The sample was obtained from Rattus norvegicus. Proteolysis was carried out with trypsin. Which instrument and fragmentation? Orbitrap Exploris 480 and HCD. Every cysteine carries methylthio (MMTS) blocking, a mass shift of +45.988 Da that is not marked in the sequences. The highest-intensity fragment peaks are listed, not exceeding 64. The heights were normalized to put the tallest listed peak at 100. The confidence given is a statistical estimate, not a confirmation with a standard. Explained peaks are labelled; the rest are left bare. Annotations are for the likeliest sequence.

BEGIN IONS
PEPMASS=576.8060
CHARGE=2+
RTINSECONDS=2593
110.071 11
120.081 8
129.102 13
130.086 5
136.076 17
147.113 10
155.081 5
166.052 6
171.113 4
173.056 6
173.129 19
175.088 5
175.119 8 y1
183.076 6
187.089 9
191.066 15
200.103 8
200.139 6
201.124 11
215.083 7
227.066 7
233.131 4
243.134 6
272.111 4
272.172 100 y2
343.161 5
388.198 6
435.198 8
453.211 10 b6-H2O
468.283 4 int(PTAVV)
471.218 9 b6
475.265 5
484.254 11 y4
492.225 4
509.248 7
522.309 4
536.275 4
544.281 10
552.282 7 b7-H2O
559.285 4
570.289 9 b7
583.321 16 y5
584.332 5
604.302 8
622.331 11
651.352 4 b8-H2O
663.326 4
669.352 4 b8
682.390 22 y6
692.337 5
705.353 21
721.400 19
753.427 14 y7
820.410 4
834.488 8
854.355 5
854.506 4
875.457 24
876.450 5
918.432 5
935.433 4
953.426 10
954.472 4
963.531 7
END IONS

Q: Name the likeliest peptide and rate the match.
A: SGGPTAVVPDPR
Confidence: very high, 99%
Alternative assignments: -

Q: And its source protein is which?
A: Dedicator of cytokinesis 8 (Dock8, A0A8I6A829), residues 871 to 882.

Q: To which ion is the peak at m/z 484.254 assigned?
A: The peak at m/z 484.254 belongs to y4, i.e. the last 4 residues (PDPR), charge 1+.

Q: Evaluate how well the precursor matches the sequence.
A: We calculate m/z 576.8040, so the error is +3.4 ppm.

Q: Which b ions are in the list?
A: b6, b7 and b8.